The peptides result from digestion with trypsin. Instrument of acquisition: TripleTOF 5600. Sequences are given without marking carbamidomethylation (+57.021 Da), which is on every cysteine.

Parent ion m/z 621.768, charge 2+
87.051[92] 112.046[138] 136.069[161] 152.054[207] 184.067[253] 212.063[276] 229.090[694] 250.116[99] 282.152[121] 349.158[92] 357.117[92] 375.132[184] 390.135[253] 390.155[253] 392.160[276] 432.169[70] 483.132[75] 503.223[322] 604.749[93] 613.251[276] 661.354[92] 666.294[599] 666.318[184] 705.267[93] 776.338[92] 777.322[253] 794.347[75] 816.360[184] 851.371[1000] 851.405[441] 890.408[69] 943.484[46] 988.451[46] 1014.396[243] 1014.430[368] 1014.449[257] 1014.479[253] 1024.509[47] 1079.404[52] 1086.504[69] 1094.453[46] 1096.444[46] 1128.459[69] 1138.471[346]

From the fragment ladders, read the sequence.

The 2+ precursor at m/z 621.768 corresponds to a neutral mass of 1241.521 Da.

y series, C-terminal end first, starting from the mass of water plus a proton (19.018):
y(n) 390.135: +371.117 = unidentified residues
y(n) 503.223: +113.088 = L/I
y(n) 666.294: +163.071 = Y
y(n) 794.347: +128.053 = Q
y(n) 851.371: +57.024 = G
y(n) 1014.430: +163.059 = Y
y(n) 1128.459: +114.029 = N
From the last y ion to the whole peptide (MH+): 114.07 = N

b ladder as read from the N-terminus, with a proton (1.007) as the base:
b2 229.090: +228.083 = possibly M + P, or N + N (order not shown)
b3 392.160: +163.070 = Y

Partial sequence: NNYGQYL[gap 371.117]. L = Leu or Ile.

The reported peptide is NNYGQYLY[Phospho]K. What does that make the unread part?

The gap of 371.117 is Y[Phospho]K, calculated 371.125.
The peptide's calculated mass is 1241.512 Da.

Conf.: 99%
Fragment annotation:
* 851.371 = y6
* 229.090 = b2
* 666.294 = y4
* 1014.430 = y7
* 503.223 = y3
* 212.063 = b2-NH3
* 392.160 = b3
* 613.251 = prec-NH3^2+
* 390.135 = y2
* 777.322 = y5-NH3
* 375.132 = b3-NH3
* 357.117 = LY[Phospho] internal
* 794.347 = y5
* 1128.459 = y8
* 1079.404 = b8-NH3